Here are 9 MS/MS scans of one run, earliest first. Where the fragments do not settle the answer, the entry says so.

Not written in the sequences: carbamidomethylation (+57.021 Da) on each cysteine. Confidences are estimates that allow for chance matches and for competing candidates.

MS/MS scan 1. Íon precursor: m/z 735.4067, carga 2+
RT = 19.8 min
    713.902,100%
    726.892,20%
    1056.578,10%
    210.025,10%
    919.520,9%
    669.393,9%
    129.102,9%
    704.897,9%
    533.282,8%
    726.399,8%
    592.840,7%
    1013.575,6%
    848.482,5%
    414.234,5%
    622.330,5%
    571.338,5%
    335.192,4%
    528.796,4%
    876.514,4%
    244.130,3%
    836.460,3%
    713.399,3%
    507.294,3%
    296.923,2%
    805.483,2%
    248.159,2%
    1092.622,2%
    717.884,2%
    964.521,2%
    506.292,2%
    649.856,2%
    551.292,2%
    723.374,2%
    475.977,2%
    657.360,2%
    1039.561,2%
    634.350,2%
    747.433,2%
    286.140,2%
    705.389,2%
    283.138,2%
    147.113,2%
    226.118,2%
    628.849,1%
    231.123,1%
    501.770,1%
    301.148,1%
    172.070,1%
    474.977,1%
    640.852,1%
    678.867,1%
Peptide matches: {"LGDKHATLQK[Carbamyl]STK": "90%"}
Calculated monoisotopic mass: 1468.7998 Da
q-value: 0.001
Protein: Transcription intermediary factor 1-beta (TRIM28, Q13263)
Identified fragments: 147.11 y(1) +K | 248.16 y(2) +T | 335.19 y(3) +S | 506.29 y(4) +K[Carbamyl] | 634.35 y(5) +Q | 747.43 y(6) +L | 848.48 y(7) +T | 919.52 y(8) +A | 1056.58 y(9) +H | 528.80 y(9)²⁺ | 592.84 y(10)²⁺ +K | 678.87 y(12)²⁺ +GD | 286.14 b(3) +LGD | 414.23 b(4) +K | 551.29 b(5) +H | 622.33 b(6) +A | 723.37 b(7) +T | 836.46 b(8) +L | 964.52 b(9) +Q | 129.10 y(1)-H2O | 1039.56 y(9)-NH3 | 533.28 b(5)-H2O | 726.40 prec-H2O²⁺ | 726.89 prec-NH3²⁺ | 301.15 int GDK

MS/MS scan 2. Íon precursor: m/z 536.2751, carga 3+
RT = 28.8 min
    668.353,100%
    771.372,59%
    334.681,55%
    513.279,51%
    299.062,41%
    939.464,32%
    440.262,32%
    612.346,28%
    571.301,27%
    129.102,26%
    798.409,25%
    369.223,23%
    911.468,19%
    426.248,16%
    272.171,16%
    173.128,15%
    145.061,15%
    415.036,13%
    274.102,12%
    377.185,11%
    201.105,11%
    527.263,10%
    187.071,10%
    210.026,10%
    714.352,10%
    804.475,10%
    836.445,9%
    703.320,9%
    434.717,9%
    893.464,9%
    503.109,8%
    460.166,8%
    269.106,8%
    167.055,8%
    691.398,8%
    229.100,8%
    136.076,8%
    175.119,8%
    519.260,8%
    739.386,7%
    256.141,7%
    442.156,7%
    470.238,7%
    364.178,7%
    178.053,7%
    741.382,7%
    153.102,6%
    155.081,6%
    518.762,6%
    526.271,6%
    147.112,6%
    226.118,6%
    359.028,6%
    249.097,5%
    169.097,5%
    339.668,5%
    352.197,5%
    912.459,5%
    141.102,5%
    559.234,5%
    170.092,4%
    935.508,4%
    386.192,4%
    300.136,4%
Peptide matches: {"RPGTNSTGPAPMAPPR": "99%"}
Calculated monoisotopic mass: 1605.8046 Da
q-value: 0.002
Protein: Transcription intermediary factor 1-beta (TRIM28, Q13263)
Identified fragments: 175.12 y(1) +R | 272.17 y(2) +P | 369.22 y(3) +P | 440.26 y(4) +A | 571.30 y(5) +M | 668.35 y(6) +P | 334.68 y(6)²⁺ | 739.39 y(7) +A | 836.45 y(8) +P | 893.46 y(9) +G | 526.27 b(5) | 714.35 b(7) +ST | 771.37 b(8) +G | 386.19 b(8)²⁺ | 434.72 b(9)²⁺ +P | 939.46 b(10) +A | 470.24 b(10)²⁺ | 518.76 b(11)²⁺ +P | 352.20 y(3)-NH3 | 377.19 b(8)-H2O²⁺ | 911.47 a(10) | 141.10 int PA-CO | 155.08 int PG | 169.10 int PA | 201.11 int PM-CO | 226.12 int GPA | 229.10 int PM | 300.14 int APM | 519.26 b(11)²⁺ isotope

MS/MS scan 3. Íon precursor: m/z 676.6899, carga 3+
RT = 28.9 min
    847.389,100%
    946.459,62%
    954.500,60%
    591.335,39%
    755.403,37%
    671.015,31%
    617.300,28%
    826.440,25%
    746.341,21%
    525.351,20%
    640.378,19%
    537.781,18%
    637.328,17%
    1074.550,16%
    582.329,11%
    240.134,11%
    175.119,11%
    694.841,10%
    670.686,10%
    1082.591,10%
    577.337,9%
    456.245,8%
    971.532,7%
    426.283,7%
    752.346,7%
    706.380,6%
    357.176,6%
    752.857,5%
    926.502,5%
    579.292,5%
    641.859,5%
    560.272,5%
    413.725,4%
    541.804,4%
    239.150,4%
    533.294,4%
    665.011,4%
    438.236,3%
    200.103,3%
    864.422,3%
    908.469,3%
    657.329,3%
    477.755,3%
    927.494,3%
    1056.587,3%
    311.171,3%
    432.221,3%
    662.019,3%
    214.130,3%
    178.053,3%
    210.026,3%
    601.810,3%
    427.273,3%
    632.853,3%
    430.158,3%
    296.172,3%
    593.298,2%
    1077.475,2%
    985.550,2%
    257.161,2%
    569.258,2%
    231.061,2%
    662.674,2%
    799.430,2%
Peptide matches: {"GRVLVN[Deamidated]DAQKVTEGQQER": "99%"}
Calculated monoisotopic mass: 2027.0396 Da
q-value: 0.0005
Protein: Transcription intermediary factor 1-beta (TRIM28, Q13263)
Identified fragments: 175.12 y(1) +R | 432.22 y(3) +QE | 617.30 y(5) +GQ | 746.34 y(6) +E | 847.39 y(7) +T | 946.46 y(8) +V | 1074.55 y(9) +K | 537.78 y(9)²⁺ | 601.81 y(10)²⁺ +Q | 637.33 y(11)²⁺ +A | 694.84 y(12)²⁺ +D | 214.13 b(2) +GR | 426.28 b(4) +VL | 525.35 b(5) +V | 640.38 b(6) +N[Deamidated] | 755.40 b(7) +D | 826.44 b(8) +A | 413.73 b(8)²⁺ | 954.50 b(9) +Q | 477.76 b(9)²⁺ | 1082.59 b(10) +K | 541.80 b(10)²⁺ | 591.34 b(11)²⁺ +V | 641.86 b(12)²⁺ +T | 706.38 b(13)²⁺ +E | 593.30 y(10)-NH3²⁺ | 296.17 b(3)-NH3 | 533.29 b(10)-NH3²⁺ | 582.33 b(11)-H2O²⁺ | 632.85 b(12)-H2O²⁺ | 926.50 a(9) | 670.69 prec-H2O³⁺ | 671.02 prec-NH3³⁺ | 200.10 int AQ | 231.06 int N[Deamidated]D | 257.16 int QK | 430.16 int N[Deamidated]DAQ

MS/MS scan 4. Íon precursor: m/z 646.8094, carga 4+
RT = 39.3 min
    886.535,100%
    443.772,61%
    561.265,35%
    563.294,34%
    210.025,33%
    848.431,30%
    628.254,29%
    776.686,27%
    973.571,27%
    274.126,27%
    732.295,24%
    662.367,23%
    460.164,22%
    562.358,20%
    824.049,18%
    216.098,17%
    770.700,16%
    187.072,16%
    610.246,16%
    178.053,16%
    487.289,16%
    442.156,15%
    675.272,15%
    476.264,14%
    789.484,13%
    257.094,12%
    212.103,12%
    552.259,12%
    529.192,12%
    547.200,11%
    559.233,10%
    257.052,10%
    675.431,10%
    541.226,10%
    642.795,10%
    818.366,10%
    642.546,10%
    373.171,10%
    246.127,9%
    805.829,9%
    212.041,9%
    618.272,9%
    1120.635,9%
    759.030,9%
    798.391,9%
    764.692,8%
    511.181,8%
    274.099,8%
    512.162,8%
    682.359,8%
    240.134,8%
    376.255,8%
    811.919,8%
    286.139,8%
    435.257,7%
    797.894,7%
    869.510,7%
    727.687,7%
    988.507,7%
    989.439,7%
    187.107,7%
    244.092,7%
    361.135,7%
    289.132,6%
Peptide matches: {"LCEGKEGSQCAENFSPNLSVTKK at M+1": "99%"}
Calculated monoisotopic mass: 2582.2105 Da
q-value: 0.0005
Protein: Zinc finger protein 791 (ZNF791, Q3KP31)
Identified fragments: 376.26 y(3) +TKK | 562.36 y(5) +SV | 675.43 y(6) +L | 789.48 y(7) +N | 886.54 y(8) +P | 443.77 y(8)²⁺ | 973.57 y(9) +S | 487.29 y(9)²⁺ | 1120.64 y(10) +F | 682.36 y(12)²⁺ +EN | 797.89 y(14)²⁺ +CA | 727.69 y(20)³⁺ | 770.70 y(21)³⁺ +E | 824.05 y(22)³⁺ +C | 274.13 b(2) +LC | 989.44 b(9) | 675.27 b(12)²⁺ +CAE | 732.30 b(13)²⁺ +N | 805.83 b(14)²⁺ +F | 869.51 y(8)-NH3 | 435.26 y(8)-NH3²⁺ | 246.13 a(2) | 187.07 int EG | 187.11 int SV | 212.10 int PN | 216.10 int SQ | 244.09 int EN | 798.39 y(14)²⁺ isotope

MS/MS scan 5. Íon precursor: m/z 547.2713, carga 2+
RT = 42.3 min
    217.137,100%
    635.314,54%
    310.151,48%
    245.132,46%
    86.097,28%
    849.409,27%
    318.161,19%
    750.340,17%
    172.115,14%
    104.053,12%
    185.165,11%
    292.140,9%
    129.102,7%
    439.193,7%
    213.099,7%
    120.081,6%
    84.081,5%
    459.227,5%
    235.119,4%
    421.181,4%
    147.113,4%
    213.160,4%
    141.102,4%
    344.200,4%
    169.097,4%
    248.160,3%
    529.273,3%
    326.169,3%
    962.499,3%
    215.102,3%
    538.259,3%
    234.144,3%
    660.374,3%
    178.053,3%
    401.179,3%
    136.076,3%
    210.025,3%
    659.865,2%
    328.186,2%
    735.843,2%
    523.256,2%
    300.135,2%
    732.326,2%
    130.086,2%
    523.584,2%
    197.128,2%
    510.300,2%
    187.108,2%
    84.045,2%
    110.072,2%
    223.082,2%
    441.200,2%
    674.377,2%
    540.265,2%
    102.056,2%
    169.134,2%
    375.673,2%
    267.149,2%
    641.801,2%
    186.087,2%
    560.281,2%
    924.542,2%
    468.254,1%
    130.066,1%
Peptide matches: {"MIVDPVEPHG": "99%"}
Calculated monoisotopic mass: 1092.5274 Da
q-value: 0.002
Protein: Transcription intermediary factor 1-beta (TRIM28, Q13263)
Identified fragments: 213.10 y(2) +HG | 310.15 y(3) +P | 439.19 y(4) +E | 538.26 y(5) +V | 635.31 y(6) +P | 318.16 y(6)²⁺ | 750.34 y(7) +D | 375.67 y(7)²⁺ | 849.41 y(8) +V | 962.50 y(9) +I | 245.13 b(2) +MI | 344.20 b(3) +V | 459.23 b(4) +D | 292.14 y(3)-H2O | 421.18 y(4)-H2O | 732.33 y(7)-H2O | 217.14 a(2) | 169.13 int PV-CO | 185.17 int IV-CO | 187.11 int VD-CO | 197.13 int PV | 213.16 int IV | 215.10 int VD | 235.12 int PH | 326.17 int PVE | 328.19 int IVD | 441.20 int DPVE | 560.28 int PVEPH | 84.05 E-H2O immonium | 86.10 L/I immonium | 102.06 E immonium | 104.05 M immonium | 110.07 H immonium

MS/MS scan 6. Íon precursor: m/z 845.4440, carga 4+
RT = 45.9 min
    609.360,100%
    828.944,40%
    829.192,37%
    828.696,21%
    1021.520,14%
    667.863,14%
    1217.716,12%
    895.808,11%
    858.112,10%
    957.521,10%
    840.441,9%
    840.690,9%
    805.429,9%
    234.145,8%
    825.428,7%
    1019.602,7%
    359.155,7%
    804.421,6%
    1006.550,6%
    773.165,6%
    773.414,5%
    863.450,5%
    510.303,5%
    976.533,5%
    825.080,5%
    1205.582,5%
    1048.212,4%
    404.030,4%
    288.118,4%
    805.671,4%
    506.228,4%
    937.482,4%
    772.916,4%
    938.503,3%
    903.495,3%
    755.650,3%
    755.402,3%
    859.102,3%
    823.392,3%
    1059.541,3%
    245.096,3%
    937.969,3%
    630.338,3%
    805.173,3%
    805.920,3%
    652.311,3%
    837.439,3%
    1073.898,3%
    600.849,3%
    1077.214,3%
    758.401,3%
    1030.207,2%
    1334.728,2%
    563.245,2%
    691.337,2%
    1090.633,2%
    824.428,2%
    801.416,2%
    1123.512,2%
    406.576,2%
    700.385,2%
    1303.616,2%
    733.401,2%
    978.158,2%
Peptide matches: {"SAEAFGKIVAERPGTNSTGPAPM[Oxidation]APPRAPGPLSK at M+3": "90%"}
Calculated monoisotopic mass: 3374.7405 Da
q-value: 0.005
Protein: Transcription intermediary factor 1-beta (TRIM28, Q13263)
Identified fragments: 234.15 y(2) +SK | 1019.60 y(10) | 510.30 y(10)²⁺ | 1090.63 y(11) +A | 1334.73 y(13) +PM[Oxidation] | 667.86 y(13)²⁺ | 758.40 y(23)³⁺ | 801.42 y(24)³⁺ +E | 825.08 y(25)³⁺ +A | 858.11 y(26)³⁺ +V | 895.81 y(27)³⁺ +I | 938.50 y(28)³⁺ +K | 957.52 y(29)³⁺ +G | 1006.55 y(30)³⁺ +F | 1030.21 y(31)³⁺ +A | 772.92 y(31)⁴⁺ | 805.17 y(32)⁴⁺ +E | 288.12 b(3) +SAE | 359.16 b(4) +A | 506.23 b(5) +F | 563.25 b(6) +G | 691.34 b(7) +K | 804.42 b(8) +I | 903.50 b(9) +V | 630.34 b(12)²⁺ +AER | 937.48 b(19)²⁺ | 1021.52 b(21)²⁺ +PA | 978.16 b(30)³⁺ | 1048.21 b(32)³⁺ +PL | 1077.21 b(33)³⁺ +S | 805.92 b(16)-H2O²⁺ | 828.70 prec-CH4SO⁴⁺ | 840.44 prec-NH3⁴⁺ | 773.17 y(31)⁴⁺ isotope | 773.41 y(31)⁴⁺ 2nd isotope | 805.43 y(32)⁴⁺ isotope | 828.94 prec-CH4SO⁴⁺ isotope | 829.19 prec-CH4SO⁴⁺ 2nd isotope | 840.69 prec-NH3⁴⁺ isotope

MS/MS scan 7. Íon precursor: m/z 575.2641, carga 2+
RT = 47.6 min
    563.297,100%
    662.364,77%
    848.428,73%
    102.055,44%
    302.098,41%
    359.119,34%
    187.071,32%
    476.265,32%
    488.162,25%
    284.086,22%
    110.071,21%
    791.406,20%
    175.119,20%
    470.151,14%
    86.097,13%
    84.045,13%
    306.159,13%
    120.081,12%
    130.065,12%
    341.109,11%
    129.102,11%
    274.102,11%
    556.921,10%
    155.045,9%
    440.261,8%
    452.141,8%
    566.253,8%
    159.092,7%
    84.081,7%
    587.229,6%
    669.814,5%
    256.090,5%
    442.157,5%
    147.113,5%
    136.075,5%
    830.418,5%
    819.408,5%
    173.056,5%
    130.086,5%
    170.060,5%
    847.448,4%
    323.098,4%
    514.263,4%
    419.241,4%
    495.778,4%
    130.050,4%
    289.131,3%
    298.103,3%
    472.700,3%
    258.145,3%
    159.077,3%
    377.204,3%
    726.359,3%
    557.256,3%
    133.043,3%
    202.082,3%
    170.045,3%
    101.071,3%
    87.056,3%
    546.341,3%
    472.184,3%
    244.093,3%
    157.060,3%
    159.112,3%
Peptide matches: {"[Formyl]-SGEGEVSGLMR": "70%", "S[Formyl]GEGEVSGLMR": "20%"}
Localization is not certain.
Protein: Transcription intermediary factor 1-beta (TRIM28, Q13263)
Identified fragments, taking the likeliest candidate: 175.12 y(1) +R | 306.16 y(2) +M | 419.24 y(3) +L | 476.27 y(4) +G | 563.30 y(5) +S | 662.36 y(6) +V | 791.41 y(7) +E | 848.43 y(8) +G | 173.06 b(2) +[Formyl]-SG | 302.10 b(3) +E | 359.12 b(4) +G | 488.16 b(5) +E | 587.23 b(6) +V | 289.13 y(2)-NH3 | 830.42 y(8)-H2O | 155.05 b(2)-H2O | 284.09 b(3)-H2O | 341.11 b(4)-H2O | 470.15 b(5)-H2O | 274.10 a(3) | 566.25 prec-H2O²⁺ | 159.08 int GE-CO | 187.07 int GE | 244.09 int GEG | 258.15 int SGL | 84.05 E-H2O immonium | 86.10 L/I immonium | 102.06 E immonium

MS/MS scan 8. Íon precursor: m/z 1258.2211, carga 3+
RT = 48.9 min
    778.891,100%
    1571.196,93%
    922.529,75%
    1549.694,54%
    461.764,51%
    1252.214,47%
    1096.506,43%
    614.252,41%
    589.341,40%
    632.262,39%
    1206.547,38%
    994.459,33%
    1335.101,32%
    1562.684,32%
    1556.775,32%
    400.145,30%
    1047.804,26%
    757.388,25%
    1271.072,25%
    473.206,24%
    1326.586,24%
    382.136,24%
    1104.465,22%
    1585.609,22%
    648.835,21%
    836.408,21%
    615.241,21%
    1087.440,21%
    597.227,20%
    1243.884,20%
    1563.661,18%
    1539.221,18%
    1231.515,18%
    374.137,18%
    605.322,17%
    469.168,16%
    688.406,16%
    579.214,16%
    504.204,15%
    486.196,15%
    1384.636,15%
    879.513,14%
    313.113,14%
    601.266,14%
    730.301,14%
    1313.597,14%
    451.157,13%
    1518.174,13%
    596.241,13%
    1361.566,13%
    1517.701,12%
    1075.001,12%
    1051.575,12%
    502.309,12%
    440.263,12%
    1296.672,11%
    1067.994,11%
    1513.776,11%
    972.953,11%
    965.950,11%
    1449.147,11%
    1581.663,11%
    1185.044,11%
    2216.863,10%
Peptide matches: {"QGSGSSQPM[Oxidation]EVQEGYGFGSGDDPYSSAEPHVSGVK[Carbamyl]R": "40%", "something else": "60%"}
Identified fragments: 502.31 y(4) | 589.34 y(5) +S | 688.41 y(6) +V | 922.53 y(8) +PH | 461.76 y(8)²⁺ | 1051.58 y(9) +E | 605.32 y(11)²⁺ +SA | 1296.67 y(12) +S | 648.84 y(12)²⁺ | 1556.78 y(14) +PY | 778.89 y(14)²⁺ | 836.41 y(15)²⁺ +D | 965.95 y(18)²⁺ +SGD | 994.46 y(19)²⁺ +G | 1067.99 y(20)²⁺ +F | 1096.51 y(21)²⁺ +G | 1206.55 y(23)²⁺ +GY | 1271.07 y(24)²⁺ +E | 1335.10 y(25)²⁺ +Q | 1384.64 y(26)²⁺ +V | 1449.15 y(27)²⁺ +E | 1571.20 y(29)²⁺ +PM[Oxidation] | 504.20 b(6) | 632.26 b(7) +Q | 1104.47 b(11) | 1361.57 b(13) +QE | 1581.66 b(15) +GY | 2216.86 b(22) | 1326.59 y(25)-NH3²⁺ | 1562.68 y(29)-NH3²⁺ | 313.11 b(4)-NH3 | 400.15 b(5)-NH3 | 486.20 b(6)-H2O | 614.25 b(7)-H2O | 615.24 b(7)-NH3 | 1087.44 b(11)-NH3 | 1252.21 prec-H2O³⁺ | 374.14 int PM[Oxidation]E | 473.21 int PM[Oxidation]EV | 601.27 int PM[Oxidation]EVQ

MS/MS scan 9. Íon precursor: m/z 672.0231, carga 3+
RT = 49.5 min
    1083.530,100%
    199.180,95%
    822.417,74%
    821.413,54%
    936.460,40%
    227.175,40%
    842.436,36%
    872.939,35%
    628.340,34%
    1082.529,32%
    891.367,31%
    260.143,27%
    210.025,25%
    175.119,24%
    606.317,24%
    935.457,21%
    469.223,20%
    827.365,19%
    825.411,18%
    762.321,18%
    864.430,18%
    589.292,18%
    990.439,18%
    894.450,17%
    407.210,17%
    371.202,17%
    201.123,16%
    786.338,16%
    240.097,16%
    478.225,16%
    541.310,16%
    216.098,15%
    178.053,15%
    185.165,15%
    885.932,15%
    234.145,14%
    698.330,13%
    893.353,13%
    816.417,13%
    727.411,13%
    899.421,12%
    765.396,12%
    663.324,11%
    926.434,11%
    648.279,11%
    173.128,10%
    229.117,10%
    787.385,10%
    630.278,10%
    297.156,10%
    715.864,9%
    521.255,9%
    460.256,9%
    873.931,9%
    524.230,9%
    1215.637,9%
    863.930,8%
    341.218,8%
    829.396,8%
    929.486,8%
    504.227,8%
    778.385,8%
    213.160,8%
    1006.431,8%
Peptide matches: {"LLNTVEETTK[Carbamyl]DVSGLHSK": "75%", "something else": "25%"}
Identified fragments: 234.15 y(2) +SK | 371.20 y(3) +H | 541.31 y(5) +GL | 628.34 y(6) +S | 727.41 y(7) +V | 842.44 y(8) +D | 1215.64 y(11) +TTK[Carbamyl] | 894.45 y(16)²⁺ | 227.18 b(2) +LL | 341.22 b(3) +N | 825.41 y(8)-NH3 | 778.39 y(14)-NH3²⁺ | 885.93 y(16)-NH3²⁺ | 199.18 a(2)

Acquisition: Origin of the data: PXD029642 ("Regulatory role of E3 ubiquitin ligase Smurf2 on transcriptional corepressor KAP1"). The biological source of the sample is Homo sapiens. Recorded for this sample: strain: HEK293T; material: cells; genotype: FLAG-KAP1 overexpression. Digestion: trypsin. Acquired on Q Exactive with HCD.